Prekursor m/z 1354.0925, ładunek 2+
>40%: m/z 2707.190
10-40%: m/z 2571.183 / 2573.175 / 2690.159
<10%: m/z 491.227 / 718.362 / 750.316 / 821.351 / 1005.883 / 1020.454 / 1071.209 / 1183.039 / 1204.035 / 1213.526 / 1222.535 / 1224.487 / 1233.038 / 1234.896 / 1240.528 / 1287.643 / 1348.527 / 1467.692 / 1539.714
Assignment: GADVFTSNNNGYSPIWYAC[Carbamidomethyl]SNNQK (confidence 0.60)
Measured neutral mass: 2706.170 Da
Fragment annotation: 750.316 [y6], 821.351 [y7], 1020.454 [b10], 1183.039 [y20^2], 1222.535 [b12-H2O], 1240.528 [b12], 1467.692 [y12]

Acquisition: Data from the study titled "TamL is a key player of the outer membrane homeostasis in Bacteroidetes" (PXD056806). The sample was sourced from Flavobacterium johnsoniae. Sample conditions: medium: CYE medium. Enzyme: trypsin. The instrument used was timsTOF Pro.